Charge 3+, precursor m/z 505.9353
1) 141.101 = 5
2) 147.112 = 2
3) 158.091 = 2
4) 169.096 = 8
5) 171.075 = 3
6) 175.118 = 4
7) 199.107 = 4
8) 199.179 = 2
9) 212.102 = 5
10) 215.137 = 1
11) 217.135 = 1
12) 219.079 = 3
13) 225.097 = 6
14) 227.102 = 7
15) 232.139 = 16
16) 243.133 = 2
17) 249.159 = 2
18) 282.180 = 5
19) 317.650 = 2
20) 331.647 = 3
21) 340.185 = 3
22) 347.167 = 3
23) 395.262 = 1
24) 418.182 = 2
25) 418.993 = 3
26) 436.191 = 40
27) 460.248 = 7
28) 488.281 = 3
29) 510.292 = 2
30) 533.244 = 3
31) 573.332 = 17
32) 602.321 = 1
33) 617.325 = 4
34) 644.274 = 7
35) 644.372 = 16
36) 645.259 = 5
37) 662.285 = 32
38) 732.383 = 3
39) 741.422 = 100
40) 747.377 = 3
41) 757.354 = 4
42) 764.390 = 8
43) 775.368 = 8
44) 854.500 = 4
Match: HSPNPEIPALLDGR - 99%
PTMs: none | Monoisotopic mass: 1514.7841 Da | Mass error: -0.0 ppm | Matched intensity: 90% | Protein: Fatty acid synthase (FASN, P49327) | Location: 360-373 | Precursor neutral mass: 1514.784 Da
Annotated peaks: int PA-CO at 141.101, y1-NH3+ at 158.091, int PA at 169.096, y1+ at 175.118, int PE-CO at 199.107, int PN at 212.102, int EI-CO at 215.137, b2+ at 225.097, int PE at 227.102, y2+ at 232.139, int EI at 243.133, int IPA at 282.180, b6++ at 331.647, int PEI at 340.185, y3+ at 347.167, int IPAL at 395.262, b4-H2O+ at 418.182, b4+ at 436.191, y4+ at 460.248, int PALLD at 510.292, b5+ at 533.244, y5+ at 573.332, b6-H2O+ at 644.274, y6+ at 644.372, b6-NH3+ at 645.259, b6+ at 662.285, y7+ at 741.422, a7+ at 747.377, b7-H2O+ at 757.354, b7+ at 775.368, y8+ at 854.500

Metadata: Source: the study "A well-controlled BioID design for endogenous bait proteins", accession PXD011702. The sample was obtained from Homo sapiens. The study develops a BioID proximity-labelling design for endogenous p53 in which a T2A-BirA* module is knocked into the TP53 locus and a base editor converts T2A cleavage into a p53-BirA* fusion, giving isogenic control and bait populations. Endogenous-design samples are compared with forced overexpression of p53-BirA* and parental controls by label-free quantification after doxorubicin treatment, in biological triplicate. Sample conditions: strain: HCT116; material: cells; treatment: doxorubicin and biotin; dose: doxorubicin 1 µM; biotin 50 µM; time: 24 h; medium: McCoy's 5A with dialyzed FBS; extract: streptavidin enrichment of biotinylated proteins. Peptides were generated by digestion with trypsin. The spectra were recorded on Q Exactive. Processing: isotope clusters collapsed and converted to charge 1; other peaks left as measured.